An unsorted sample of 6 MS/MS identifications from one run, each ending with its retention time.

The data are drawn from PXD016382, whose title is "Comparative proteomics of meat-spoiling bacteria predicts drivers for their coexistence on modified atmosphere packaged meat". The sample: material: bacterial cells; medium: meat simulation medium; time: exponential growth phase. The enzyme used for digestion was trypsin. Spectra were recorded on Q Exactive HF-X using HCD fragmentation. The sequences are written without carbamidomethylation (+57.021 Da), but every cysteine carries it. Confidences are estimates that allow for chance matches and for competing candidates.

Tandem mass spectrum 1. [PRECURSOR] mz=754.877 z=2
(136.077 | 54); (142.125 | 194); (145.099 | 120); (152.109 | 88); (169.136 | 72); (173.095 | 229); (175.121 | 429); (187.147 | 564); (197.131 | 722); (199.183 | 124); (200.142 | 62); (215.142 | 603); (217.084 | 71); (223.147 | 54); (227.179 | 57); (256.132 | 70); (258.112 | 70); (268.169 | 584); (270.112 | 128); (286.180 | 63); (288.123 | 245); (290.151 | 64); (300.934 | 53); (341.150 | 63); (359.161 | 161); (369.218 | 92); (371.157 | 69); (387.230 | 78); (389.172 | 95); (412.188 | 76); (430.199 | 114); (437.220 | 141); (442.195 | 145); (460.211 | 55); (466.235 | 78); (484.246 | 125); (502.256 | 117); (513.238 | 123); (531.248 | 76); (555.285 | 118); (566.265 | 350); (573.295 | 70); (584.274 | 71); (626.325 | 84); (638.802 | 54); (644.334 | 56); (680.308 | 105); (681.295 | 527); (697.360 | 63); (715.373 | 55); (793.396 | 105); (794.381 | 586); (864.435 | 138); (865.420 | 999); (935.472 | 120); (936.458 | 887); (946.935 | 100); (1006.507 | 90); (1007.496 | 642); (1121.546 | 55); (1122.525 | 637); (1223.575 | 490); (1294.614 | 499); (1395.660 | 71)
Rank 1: LTATDAAAIN(+0.98)EFDR (0.99)
Assignments:
(136.077 | 54) unassigned; (142.125 | 194) unassigned; (145.099 | 120) int TA-CO; (152.109 | 88) unassigned; (169.136 | 72) unassigned; (173.095 | 229) int TA; (175.121 | 429) y1; (187.147 | 564) a2; (197.131 | 722) b2-H2O; (199.183 | 124) unassigned; (200.142 | 62) unassigned; (215.142 | 603) b2; (217.084 | 71) int TD; (223.147 | 54) unassigned; (227.179 | 57) unassigned; (256.132 | 70) unassigned; (258.112 | 70) int DAA; (268.169 | 584) b3-H2O; (270.112 | 128) int ATD-H2O; (286.180 | 63) b3; (288.123 | 245) int ATD; (290.151 | 64) y2; (300.934 | 53) unassigned; (341.150 | 63) unassigned; (359.161 | 161) int ATDA; (369.218 | 92) b4-H2O; (371.157 | 69) unassigned; (387.230 | 78) b4; (389.172 | 95) int TATD; (412.188 | 76) unassigned; (430.199 | 114) unassigned; (437.220 | 141) y3; (442.195 | 145) unassigned; (460.211 | 55) unassigned; (466.235 | 78) unassigned; (484.246 | 125) b5-H2O; (502.256 | 117) b5; (513.238 | 123) unassigned; (531.248 | 76) unassigned; (555.285 | 118) b6-H2O; (566.265 | 350) y4; (573.295 | 70) b6; (584.274 | 71) unassigned; (626.325 | 84) b7-H2O; (638.802 | 54) y12-H2O++; (644.334 | 56) b7; (680.308 | 105) unassigned; (681.295 | 527) y5; (697.360 | 63) b8-H2O; (715.373 | 55) b8; (793.396 | 105) unassigned; (794.381 | 586) y6; (864.435 | 138) unassigned; (865.420 | 999) y7; (935.472 | 120) unassigned; (936.458 | 887) y8; (946.935 | 100) unassigned; (1006.507 | 90) unassigned; (1007.496 | 642) y9; (1121.546 | 55) unassigned; (1122.525 | 637) y10; (1223.575 | 490) y11; (1294.614 | 499) y12; (1395.660 | 71) y13
RT: 47.6 min

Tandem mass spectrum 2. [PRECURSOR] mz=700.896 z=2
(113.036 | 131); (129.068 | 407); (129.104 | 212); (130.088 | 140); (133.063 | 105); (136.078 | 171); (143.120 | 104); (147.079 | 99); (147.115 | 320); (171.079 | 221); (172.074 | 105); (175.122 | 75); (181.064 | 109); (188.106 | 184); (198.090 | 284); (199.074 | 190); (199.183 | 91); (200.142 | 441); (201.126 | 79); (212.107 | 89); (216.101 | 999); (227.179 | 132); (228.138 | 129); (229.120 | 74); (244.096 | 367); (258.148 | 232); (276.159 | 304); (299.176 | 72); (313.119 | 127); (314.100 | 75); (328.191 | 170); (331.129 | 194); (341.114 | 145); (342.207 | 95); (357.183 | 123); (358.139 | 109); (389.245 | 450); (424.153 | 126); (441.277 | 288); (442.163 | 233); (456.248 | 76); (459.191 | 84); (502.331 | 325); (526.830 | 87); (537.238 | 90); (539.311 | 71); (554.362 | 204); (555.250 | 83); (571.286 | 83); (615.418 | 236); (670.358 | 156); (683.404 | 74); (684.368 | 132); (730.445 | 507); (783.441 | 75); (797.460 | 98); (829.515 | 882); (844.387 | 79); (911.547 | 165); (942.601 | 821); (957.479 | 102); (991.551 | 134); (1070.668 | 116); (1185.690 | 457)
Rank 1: TNN(+0.98)QIVDIIIEK (0.99)
Assignments:
(113.036 | 131) unassigned; (129.068 | 407) unassigned; (129.104 | 212) y1-H2O; (130.088 | 140) y1-NH3; (133.063 | 105) unassigned; (136.078 | 171) unassigned; (143.120 | 104) unassigned; (147.079 | 99) unassigned; (147.115 | 320) y1; (171.079 | 221) unassigned; (172.074 | 105) unassigned; (175.122 | 75) unassigned; (181.064 | 109) unassigned; (188.106 | 184) a2; (198.090 | 284) b2-H2O; (199.074 | 190) b2-NH3; (199.183 | 91) int II-CO; (200.142 | 441) unassigned; (201.126 | 79) int DI-CO; (212.107 | 89) unassigned; (216.101 | 999) b2; (227.179 | 132) int II; (228.138 | 129) unassigned; (229.120 | 74) int DI; (244.096 | 367) int N(+0.98)Q; (258.148 | 232) y2-H2O; (276.159 | 304) y2; (299.176 | 72) unassigned; (313.119 | 127) b3-H2O; (314.100 | 75) b3-NH3; (328.191 | 170) int IVD; (331.129 | 194) b3; (341.114 | 145) unassigned; (342.207 | 95) int DII; (357.183 | 123) int N(+0.98)QI; (358.139 | 109) int NN(+0.98)Q; (389.245 | 450) y3; (424.153 | 126) unassigned; (441.277 | 288) int IVDI; (442.163 | 233) b4-NH3; (456.248 | 76) int N(+0.98)QIV; (459.191 | 84) b4; (502.331 | 325) y4; (526.830 | 87) y9-H2O++; (537.238 | 90) unassigned; (539.311 | 71) unassigned; (554.362 | 204) unassigned; (555.250 | 83) b5-NH3; (571.286 | 83) unassigned; (615.418 | 236) y5; (670.358 | 156) unassigned; (683.404 | 74) unassigned; (684.368 | 132) unassigned; (730.445 | 507) y6; (783.441 | 75) unassigned; (797.460 | 98) unassigned; (829.515 | 882) y7; (844.387 | 79) unassigned; (911.547 | 165) unassigned; (942.601 | 821) y8; (957.479 | 102) unassigned; (991.551 | 134) unassigned; (1070.668 | 116) y9; (1185.690 | 457) y10
RT: 54.4 min

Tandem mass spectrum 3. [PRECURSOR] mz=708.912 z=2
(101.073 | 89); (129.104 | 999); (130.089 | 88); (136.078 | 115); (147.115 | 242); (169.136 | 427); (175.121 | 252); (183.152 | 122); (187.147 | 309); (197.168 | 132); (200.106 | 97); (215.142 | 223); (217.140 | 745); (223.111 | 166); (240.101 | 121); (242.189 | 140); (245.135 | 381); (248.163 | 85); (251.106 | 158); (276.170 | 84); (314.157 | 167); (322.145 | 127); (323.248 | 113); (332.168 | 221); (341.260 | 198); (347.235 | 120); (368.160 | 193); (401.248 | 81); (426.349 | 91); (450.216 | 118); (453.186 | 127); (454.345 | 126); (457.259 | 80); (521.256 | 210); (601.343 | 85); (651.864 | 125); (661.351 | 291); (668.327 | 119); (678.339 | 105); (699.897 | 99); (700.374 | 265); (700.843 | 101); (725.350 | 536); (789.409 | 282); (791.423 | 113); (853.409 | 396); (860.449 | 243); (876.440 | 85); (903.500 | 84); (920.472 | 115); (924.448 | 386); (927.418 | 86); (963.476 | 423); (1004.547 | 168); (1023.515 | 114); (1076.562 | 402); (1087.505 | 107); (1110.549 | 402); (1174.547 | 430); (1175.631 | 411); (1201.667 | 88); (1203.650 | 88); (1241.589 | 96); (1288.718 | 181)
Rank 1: KLVISDDVAETVK (0.99)
Assignments:
(101.073 | 89) unassigned; (129.104 | 999) y1-H2O; (130.089 | 88) y1-NH3; (136.078 | 115) unassigned; (147.115 | 242) y1; (169.136 | 427) unassigned; (175.121 | 252) unassigned; (183.152 | 122) unassigned; (187.147 | 309) unassigned; (197.168 | 132) unassigned; (200.106 | 97) unassigned; (215.142 | 223) unassigned; (217.140 | 745) unassigned; (223.111 | 166) unassigned; (240.101 | 121) unassigned; (242.189 | 140) b2; (245.135 | 381) unassigned; (248.163 | 85) unassigned; (251.106 | 158) unassigned; (276.170 | 84) unassigned; (314.157 | 167) unassigned; (322.145 | 127) unassigned; (323.248 | 113) b3-H2O; (332.168 | 221) unassigned; (341.260 | 198) b3; (347.235 | 120) y3; (368.160 | 193) unassigned; (401.248 | 81) unassigned; (426.349 | 91) a4; (450.216 | 118) unassigned; (453.186 | 127) unassigned; (454.345 | 126) b4; (457.259 | 80) unassigned; (521.256 | 210) unassigned; (601.343 | 85) unassigned; (651.864 | 125) unassigned; (661.351 | 291) unassigned; (668.327 | 119) unassigned; (678.339 | 105) unassigned; (699.897 | 99) unassigned; (700.374 | 265) unassigned; (700.843 | 101) unassigned; (725.350 | 536) unassigned; (789.409 | 282) unassigned; (791.423 | 113) unassigned; (853.409 | 396) unassigned; (860.449 | 243) unassigned; (876.440 | 85) y8; (903.500 | 84) unassigned; (920.472 | 115) unassigned; (924.448 | 386) unassigned; (927.418 | 86) unassigned; (963.476 | 423) y9; (1004.547 | 168) unassigned; (1023.515 | 114) unassigned; (1076.562 | 402) y10; (1087.505 | 107) unassigned; (1110.549 | 402) unassigned; (1174.547 | 430) unassigned; (1175.631 | 411) y11; (1201.667 | 88) unassigned; (1203.650 | 88) unassigned; (1241.589 | 96) unassigned; (1288.718 | 181) y12
RT: 41.3 min

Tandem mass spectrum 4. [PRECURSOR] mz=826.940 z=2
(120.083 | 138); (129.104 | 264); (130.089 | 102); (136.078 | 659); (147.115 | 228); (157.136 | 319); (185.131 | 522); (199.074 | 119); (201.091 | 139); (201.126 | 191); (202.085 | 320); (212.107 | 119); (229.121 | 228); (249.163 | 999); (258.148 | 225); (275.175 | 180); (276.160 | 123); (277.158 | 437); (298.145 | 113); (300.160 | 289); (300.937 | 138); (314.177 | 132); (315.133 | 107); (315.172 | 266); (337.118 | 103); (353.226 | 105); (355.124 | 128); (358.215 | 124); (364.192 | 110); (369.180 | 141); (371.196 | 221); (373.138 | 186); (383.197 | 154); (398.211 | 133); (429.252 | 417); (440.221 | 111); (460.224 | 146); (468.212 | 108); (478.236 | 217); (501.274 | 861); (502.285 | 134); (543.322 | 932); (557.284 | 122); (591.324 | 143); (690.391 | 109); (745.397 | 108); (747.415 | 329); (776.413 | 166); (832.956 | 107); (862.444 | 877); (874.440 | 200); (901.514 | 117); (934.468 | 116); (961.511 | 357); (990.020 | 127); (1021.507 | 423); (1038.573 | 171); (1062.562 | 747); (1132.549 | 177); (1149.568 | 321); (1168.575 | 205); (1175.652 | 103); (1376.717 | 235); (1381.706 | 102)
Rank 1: YISNITVN(+0.98)GFPGIEK (0.99)
Assignments:
(120.083 | 138) imm F; (129.104 | 264) y1-H2O; (130.089 | 102) y1-NH3; (136.078 | 659) imm Y; (147.115 | 228) y1; (157.136 | 319) unassigned; (185.131 | 522) unassigned; (199.074 | 119) unassigned; (201.091 | 139) unassigned; (201.126 | 191) int IS; (202.085 | 320) int SN; (212.107 | 119) unassigned; (229.121 | 228) unassigned; (249.163 | 999) a2; (258.148 | 225) y2-H2O; (275.175 | 180) unassigned; (276.160 | 123) y2; (277.158 | 437) b2; (298.145 | 113) unassigned; (300.160 | 289) int GIE; (300.937 | 138) unassigned; (314.177 | 132) unassigned; (315.133 | 107) unassigned; (315.172 | 266) int ISN; (337.118 | 103) unassigned; (353.226 | 105) unassigned; (355.124 | 128) unassigned; (358.215 | 124) unassigned; (364.192 | 110) b3; (369.180 | 141) unassigned; (371.196 | 221) unassigned; (373.138 | 186) unassigned; (383.197 | 154) unassigned; (398.211 | 133) unassigned; (429.252 | 417) unassigned; (440.221 | 111) unassigned; (460.224 | 146) b4-H2O; (468.212 | 108) unassigned; (478.236 | 217) b4; (501.274 | 861) unassigned; (502.285 | 134) unassigned; (543.322 | 932) y5; (557.284 | 122) unassigned; (591.324 | 143) b5; (690.391 | 109) y6; (745.397 | 108) unassigned; (747.415 | 329) y7; (776.413 | 166) unassigned; (832.956 | 107) unassigned; (862.444 | 877) y8; (874.440 | 200) unassigned; (901.514 | 117) unassigned; (934.468 | 116) unassigned; (961.511 | 357) y9; (990.020 | 127) unassigned; (1021.507 | 423) unassigned; (1038.573 | 171) unassigned; (1062.562 | 747) y10; (1132.549 | 177) unassigned; (1149.568 | 321) unassigned; (1168.575 | 205) unassigned; (1175.652 | 103) y11; (1376.717 | 235) y13; (1381.706 | 102) unassigned
RT: 53.5 min

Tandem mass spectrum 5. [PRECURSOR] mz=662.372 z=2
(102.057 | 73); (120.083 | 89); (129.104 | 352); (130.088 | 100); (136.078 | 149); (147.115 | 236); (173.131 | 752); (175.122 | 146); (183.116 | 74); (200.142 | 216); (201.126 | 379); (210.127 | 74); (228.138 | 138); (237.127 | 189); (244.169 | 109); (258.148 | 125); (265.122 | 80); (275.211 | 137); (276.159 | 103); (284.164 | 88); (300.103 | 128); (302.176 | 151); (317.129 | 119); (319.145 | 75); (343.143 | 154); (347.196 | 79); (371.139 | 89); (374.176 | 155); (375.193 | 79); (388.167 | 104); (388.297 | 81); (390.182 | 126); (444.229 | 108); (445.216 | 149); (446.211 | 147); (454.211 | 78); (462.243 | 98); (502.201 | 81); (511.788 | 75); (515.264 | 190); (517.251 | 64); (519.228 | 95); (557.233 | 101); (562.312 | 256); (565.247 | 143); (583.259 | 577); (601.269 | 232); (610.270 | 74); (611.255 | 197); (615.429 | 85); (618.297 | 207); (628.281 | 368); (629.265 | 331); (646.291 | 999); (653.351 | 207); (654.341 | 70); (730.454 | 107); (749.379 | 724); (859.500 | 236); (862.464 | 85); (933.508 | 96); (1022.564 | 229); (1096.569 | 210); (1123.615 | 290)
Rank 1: SLTYEDQVIKK (0.99)
Assignments:
(102.057 | 73) imm E; (120.083 | 89) unassigned; (129.104 | 352) y1-H2O; (130.088 | 100) y1-NH3; (136.078 | 149) imm Y; (147.115 | 236) y1; (173.131 | 752) a2; (175.122 | 146) unassigned; (183.116 | 74) b2-H2O; (200.142 | 216) unassigned; (201.126 | 379) b2; (210.127 | 74) unassigned; (228.138 | 138) unassigned; (237.127 | 189) unassigned; (244.169 | 109) unassigned; (258.148 | 125) unassigned; (265.122 | 80) unassigned; (275.211 | 137) y2; (276.159 | 103) unassigned; (284.164 | 88) b3-H2O; (300.103 | 128) unassigned; (302.176 | 151) b3; (317.129 | 119) unassigned; (319.145 | 75) unassigned; (343.143 | 154) unassigned; (347.196 | 79) unassigned; (371.139 | 89) unassigned; (374.176 | 155) unassigned; (375.193 | 79) unassigned; (388.167 | 104) unassigned; (388.297 | 81) y3; (390.182 | 126) unassigned; (444.229 | 108) unassigned; (445.216 | 149) unassigned; (446.211 | 147) unassigned; (454.211 | 78) unassigned; (462.243 | 98) unassigned; (502.201 | 81) unassigned; (511.788 | 75) y8++; (515.264 | 190) unassigned; (517.251 | 64) unassigned; (519.228 | 95) unassigned; (557.233 | 101) unassigned; (562.312 | 256) y9++; (565.247 | 143) unassigned; (583.259 | 577) unassigned; (601.269 | 232) unassigned; (610.270 | 74) unassigned; (611.255 | 197) unassigned; (615.429 | 85) y5; (618.297 | 207) unassigned; (628.281 | 368) unassigned; (629.265 | 331) unassigned; (646.291 | 999) unassigned; (653.351 | 207) unassigned; (654.341 | 70) unassigned; (730.454 | 107) y6; (749.379 | 724) unassigned; (859.500 | 236) y7; (862.464 | 85) unassigned; (933.508 | 96) unassigned; (1022.564 | 229) y8; (1096.569 | 210) unassigned; (1123.615 | 290) y9
RT: 34.7 min

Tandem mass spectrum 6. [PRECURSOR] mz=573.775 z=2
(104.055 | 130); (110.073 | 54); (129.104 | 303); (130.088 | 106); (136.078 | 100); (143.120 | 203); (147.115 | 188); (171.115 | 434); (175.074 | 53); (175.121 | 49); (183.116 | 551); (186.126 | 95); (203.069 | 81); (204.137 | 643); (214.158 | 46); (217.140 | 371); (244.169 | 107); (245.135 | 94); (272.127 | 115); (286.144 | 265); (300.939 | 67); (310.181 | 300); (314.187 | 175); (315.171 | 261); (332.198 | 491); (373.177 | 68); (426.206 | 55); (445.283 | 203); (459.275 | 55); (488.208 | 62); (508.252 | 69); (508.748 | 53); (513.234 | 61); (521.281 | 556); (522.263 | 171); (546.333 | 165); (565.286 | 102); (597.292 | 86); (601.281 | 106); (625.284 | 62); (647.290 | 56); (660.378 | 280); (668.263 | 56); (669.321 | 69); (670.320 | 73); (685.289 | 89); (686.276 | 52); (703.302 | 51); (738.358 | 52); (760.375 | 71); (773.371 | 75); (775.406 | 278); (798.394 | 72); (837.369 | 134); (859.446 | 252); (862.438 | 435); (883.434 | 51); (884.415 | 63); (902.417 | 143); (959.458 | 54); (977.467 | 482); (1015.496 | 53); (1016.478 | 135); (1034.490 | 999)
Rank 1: MLENHPDYK (0.99)
Assignments:
(104.055 | 130) imm M; (110.073 | 54) imm H; (129.104 | 303) y1-H2O; (130.088 | 106) y1-NH3; (136.078 | 100) imm Y; (143.120 | 203) unassigned; (147.115 | 188) y1; (171.115 | 434) unassigned; (175.074 | 53) unassigned; (175.121 | 49) unassigned; (183.116 | 551) unassigned; (186.126 | 95) unassigned; (203.069 | 81) unassigned; (204.137 | 643) unassigned; (214.158 | 46) unassigned; (217.140 | 371) a2; (244.169 | 107) unassigned; (245.135 | 94) b2; (272.127 | 115) unassigned; (286.144 | 265) unassigned; (300.939 | 67) unassigned; (310.181 | 300) y2; (314.187 | 175) unassigned; (315.171 | 261) unassigned; (332.198 | 491) unassigned; (373.177 | 68) unassigned; (426.206 | 55) unassigned; (445.283 | 203) unassigned; (459.275 | 55) unassigned; (488.208 | 62) unassigned; (508.252 | 69) y8++; (508.748 | 53) unassigned; (513.234 | 61) unassigned; (521.281 | 556) unassigned; (522.263 | 171) y4; (546.333 | 165) unassigned; (565.286 | 102) unassigned; (597.292 | 86) a5; (601.281 | 106) unassigned; (625.284 | 62) b5; (647.290 | 56) unassigned; (660.378 | 280) unassigned; (668.263 | 56) unassigned; (669.321 | 69) unassigned; (670.320 | 73) unassigned; (685.289 | 89) unassigned; (686.276 | 52) unassigned; (703.302 | 51) unassigned; (738.358 | 52) unassigned; (760.375 | 71) unassigned; (773.371 | 75) y6; (775.406 | 278) unassigned; (798.394 | 72) unassigned; (837.369 | 134) b7; (859.446 | 252) unassigned; (862.438 | 435) unassigned; (883.434 | 51) unassigned; (884.415 | 63) unassigned; (902.417 | 143) y7; (959.458 | 54) unassigned; (977.467 | 482) unassigned; (1015.496 | 53) y8; (1016.478 | 135) unassigned; (1034.490 | 999) unassigned
RT: 27.2 min